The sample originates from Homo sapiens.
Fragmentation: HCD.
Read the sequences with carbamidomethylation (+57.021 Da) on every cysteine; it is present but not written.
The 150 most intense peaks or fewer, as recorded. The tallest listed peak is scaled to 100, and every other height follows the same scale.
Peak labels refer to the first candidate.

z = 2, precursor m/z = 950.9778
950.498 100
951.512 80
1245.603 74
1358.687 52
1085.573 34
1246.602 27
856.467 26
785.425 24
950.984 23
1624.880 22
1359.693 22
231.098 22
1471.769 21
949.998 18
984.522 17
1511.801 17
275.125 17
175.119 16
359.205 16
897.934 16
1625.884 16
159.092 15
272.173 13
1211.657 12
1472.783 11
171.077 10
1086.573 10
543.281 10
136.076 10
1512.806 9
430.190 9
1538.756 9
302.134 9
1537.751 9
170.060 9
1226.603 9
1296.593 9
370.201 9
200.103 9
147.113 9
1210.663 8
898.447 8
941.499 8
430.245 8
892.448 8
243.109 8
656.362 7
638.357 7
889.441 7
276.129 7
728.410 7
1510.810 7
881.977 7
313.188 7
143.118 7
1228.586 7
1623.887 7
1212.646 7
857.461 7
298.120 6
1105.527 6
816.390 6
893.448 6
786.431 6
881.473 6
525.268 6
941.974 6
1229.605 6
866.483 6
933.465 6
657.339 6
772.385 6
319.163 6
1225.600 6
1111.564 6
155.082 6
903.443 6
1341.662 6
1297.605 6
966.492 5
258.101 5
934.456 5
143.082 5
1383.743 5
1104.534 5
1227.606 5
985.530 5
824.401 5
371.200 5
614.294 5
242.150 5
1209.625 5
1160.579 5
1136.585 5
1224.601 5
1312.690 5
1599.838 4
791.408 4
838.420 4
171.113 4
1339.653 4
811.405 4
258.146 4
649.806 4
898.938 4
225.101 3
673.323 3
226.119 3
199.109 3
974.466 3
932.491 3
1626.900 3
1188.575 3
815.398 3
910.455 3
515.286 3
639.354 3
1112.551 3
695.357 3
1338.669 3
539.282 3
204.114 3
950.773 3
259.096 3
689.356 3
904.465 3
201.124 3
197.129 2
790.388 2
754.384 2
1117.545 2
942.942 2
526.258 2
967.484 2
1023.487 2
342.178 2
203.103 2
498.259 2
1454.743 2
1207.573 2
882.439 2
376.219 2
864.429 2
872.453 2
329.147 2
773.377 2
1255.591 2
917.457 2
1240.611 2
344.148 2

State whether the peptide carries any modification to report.
None.

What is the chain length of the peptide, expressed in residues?
The peptide is 18 residues long.

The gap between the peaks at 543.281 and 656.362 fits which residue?
For a gap of 113.081, the match is leucine or isoleucine (L/I), with residue mass 113.084.

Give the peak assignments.
y1 +R (175.119); y2 +P (272.173); y3 +S (359.205); y4 +A (430.245); y7 +GQL (728.410); y8 +G (785.425); y9 +A (856.467); y10 +Q (984.522); y11 +T (1085.573); y12 +C (1245.603); y13 +L (1358.687); y14 +L (1471.769); y15 +Q (1599.838); b2 +TE (231.098); b3 +A (302.134); b4 +Q (430.190); b5 +L (543.281); b6 +L (656.362); b7 +C (816.390); y3-NH3 (342.178); y12-NH3 (1228.586); y12-H2O^2 (614.294); y13-NH3 (1341.662); y14-NH3 (1454.743); y15-H2O^2 (791.408); b5-H2O (525.268); b5-NH3 (526.258); b6-H2O (638.357); a2 (203.103); a5 (515.286); precursor-H2O^2 (941.974); precursor^2 (950.984); internal-AQ (200.103); internal-QL (242.150); internal-GGQ (243.109); internal-AQL (313.188); internal-EAQ (329.147); b6-H2O iso1 (639.354); y8 iso1 (786.431); y10 iso1 (985.530); y11 iso1 (1086.573); y12 iso1 (1246.602); y13 iso1 (1359.693); y14 iso1 (1472.783)

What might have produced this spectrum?
TEAQLLCTQAGGQLASPR
Estimated probability: 99%
Alternatives: none

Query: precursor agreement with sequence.
The deviation from the calculated m/z of 950.9809 is -3.3 ppm.

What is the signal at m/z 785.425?
m/z 785.425 is y8: the last 8 residues (GGQLASPR), charge 1+.